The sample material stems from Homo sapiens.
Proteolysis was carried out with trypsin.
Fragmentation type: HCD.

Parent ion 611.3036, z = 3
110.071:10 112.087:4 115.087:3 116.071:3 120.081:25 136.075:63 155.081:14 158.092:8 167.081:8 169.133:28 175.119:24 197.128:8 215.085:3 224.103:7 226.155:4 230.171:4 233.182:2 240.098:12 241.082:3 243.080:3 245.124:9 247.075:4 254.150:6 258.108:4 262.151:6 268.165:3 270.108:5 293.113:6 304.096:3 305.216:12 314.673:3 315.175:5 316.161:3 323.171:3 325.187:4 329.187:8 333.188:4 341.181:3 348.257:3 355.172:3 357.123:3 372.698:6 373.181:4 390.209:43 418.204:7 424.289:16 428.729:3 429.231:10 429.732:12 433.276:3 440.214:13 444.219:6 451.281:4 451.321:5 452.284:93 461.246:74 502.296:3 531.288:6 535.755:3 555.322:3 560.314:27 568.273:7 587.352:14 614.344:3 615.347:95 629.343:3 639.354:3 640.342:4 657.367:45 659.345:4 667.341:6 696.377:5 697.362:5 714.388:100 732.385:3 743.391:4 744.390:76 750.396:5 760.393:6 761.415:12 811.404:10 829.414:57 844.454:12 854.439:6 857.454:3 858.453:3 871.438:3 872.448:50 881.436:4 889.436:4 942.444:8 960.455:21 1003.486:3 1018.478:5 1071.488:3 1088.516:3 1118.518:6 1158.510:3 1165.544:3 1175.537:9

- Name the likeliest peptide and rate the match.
    [TMTpro]-FYEQMN[Deamidated]GPVAGASR [99%]

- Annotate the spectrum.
  714.388	y(8)
615.347	b(2)
452.284	b(1)
744.390	b(3)
461.246	y(5)
136.075	imm Y
829.414	y(9)
872.448	b(4)
657.367	y(7)
390.209	y(4)
169.133	int PV-CO
560.314	y(6)
120.081	imm F
175.119	y(1)
960.455	y(10)
424.289	a(1)
587.352	a(2)
155.081	int GP
305.216	whole tag
844.454	a(4)
240.098	int EQ-H2O
811.404	y(9)-H2O
245.124	y(2)-NH3
1175.537	b(7)
197.128	int PV
158.092	y(1)-NH3
942.444	y(10)-H2O
329.187	y(7)^2
1118.518	b(6)
293.113	int YE
254.150	int GPV
444.219	y(5)-NH3
262.151	y(2)
854.439	b(4)-H2O
697.362	y(8)-NH3
696.377	y(8)-H2O
270.108	int N[Deamidated]GP
315.175	y(3)-H2O
373.181	y(4)-NH3
333.188	y(3)
112.087	imm R-NH3
325.187	int GPVA
247.075	int MN[Deamidated]
258.108	int EQ
640.342	y(7)-NH3
268.165	int PVA
316.161	y(3)-NH3
1158.510	b(7)-NH3
1003.486	b(5)
1071.488	y(11)-NH3
1088.516	y(11)
639.354	y(7)-H2O
304.096	int MN[Deamidated]G
535.755	y(11)-H2O^2

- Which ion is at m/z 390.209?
  The peak at m/z 390.209 is assigned to y(4), which represents the last 4 residues (GASR), charge 1+.

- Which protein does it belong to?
  Elongation factor 1-delta (EEF1D, P29692), residues 25 to 38.

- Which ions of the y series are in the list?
  y1, y2, y3, y4, y5, y6, y7, y8, y9, y10 and y11.